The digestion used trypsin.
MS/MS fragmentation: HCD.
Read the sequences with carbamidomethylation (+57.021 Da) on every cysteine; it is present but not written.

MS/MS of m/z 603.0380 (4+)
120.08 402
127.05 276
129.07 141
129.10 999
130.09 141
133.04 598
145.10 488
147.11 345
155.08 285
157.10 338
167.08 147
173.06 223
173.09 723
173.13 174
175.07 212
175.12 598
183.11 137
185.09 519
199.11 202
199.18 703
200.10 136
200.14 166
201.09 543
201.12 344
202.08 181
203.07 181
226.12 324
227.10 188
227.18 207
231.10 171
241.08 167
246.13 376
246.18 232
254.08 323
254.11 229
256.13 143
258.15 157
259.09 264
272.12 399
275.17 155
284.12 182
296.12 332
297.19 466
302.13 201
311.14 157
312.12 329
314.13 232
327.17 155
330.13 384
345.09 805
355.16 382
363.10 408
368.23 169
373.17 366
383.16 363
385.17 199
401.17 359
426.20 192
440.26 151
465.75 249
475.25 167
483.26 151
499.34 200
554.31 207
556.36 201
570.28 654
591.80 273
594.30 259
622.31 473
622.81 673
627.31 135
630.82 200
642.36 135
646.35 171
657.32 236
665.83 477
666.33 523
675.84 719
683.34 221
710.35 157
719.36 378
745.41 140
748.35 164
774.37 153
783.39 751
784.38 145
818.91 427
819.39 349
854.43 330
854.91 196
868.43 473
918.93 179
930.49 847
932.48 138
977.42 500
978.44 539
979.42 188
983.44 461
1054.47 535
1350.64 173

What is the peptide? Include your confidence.
GDVTAEEAAGASPAKAN[Deamidated]GQENGHVK [confident]

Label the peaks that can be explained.
- 147.11: y1
- 246.18: y2
- 440.26: y4
- 554.31: y5
- 868.43: y8
- 591.80: y11 2+
- 627.31: y12 2+
- 675.84: y13 2+
- 719.36: y14 2+
- 783.39: y16 2+
- 818.91: y17 2+
- 854.43: y18 2+
- 173.06: b2
- 272.12: b3
- 373.17: b4
- 129.10: y1-H2O
- 130.09: y1-NH3
- 710.35: y14-H2O 2+
- 254.11: b3-H2O
- 355.16: b4-H2O
- 426.20: b5-H2O
- 200.10: int(AAG)
- 256.13: int(ASP)
- 284.12: int(TAE-H2O)
- 297.19: int(PAK)
- 302.13: int(TAE)
- 312.12: int(AEE-H2O)
- 327.17: int(ASPA)
- 330.13: int(AEE)
- 368.23: int(PAKA)
- 401.17: int(AEEA)
- 483.26: int(PAKAN[Deamidated])

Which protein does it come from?
MARCKS-related protein (MARCKSL1, P49006), residues 11 to 35.

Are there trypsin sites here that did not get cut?
Missed sites: 1, after K15.